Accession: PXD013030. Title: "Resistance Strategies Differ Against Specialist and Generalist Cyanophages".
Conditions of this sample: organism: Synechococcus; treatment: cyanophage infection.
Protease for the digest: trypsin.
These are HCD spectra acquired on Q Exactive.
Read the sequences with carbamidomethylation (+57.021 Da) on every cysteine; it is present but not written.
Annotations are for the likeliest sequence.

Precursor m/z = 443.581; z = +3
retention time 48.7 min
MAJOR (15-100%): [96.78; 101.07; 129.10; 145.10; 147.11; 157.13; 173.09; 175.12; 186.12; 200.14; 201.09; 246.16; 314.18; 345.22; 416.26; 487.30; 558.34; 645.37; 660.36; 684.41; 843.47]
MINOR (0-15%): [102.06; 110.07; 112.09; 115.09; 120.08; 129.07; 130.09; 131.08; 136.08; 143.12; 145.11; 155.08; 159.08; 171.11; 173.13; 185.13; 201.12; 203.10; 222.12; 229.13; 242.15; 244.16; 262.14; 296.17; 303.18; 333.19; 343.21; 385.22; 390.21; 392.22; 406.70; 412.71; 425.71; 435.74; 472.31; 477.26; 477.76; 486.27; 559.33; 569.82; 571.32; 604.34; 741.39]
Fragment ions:
imm(Q): 101.07
imm(R-NH3): 112.09
int(AG): 129.07
int(SA-CO): 131.08
int(AV-CO): 143.12
a2: 145.10
b2-H2O: 155.08
int(SA): 159.08
int(AV): 171.11
b2: 173.09
y1: 175.12
int(GK): 186.12
y2-NH3: 229.13
int(AAV): 242.15
y2: 246.16
y7-H2O++: 314.18
y3: 345.22
int(AGKQ): 385.22
b9-H2O++: 412.71
y4: 416.26
y10-H2O++: 477.26
b5: 486.27
y5: 487.30
y6: 558.34
y12-H2O++: 569.82
y7: 645.37
y9: 843.47
Suggested sequence: TAGKQPTSAAAVAR
Confidence in the match: very strong
Modifications: none | Elemental formula: C55H97N19O19 | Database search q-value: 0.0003 | Measured neutral mass: 1327.721 Da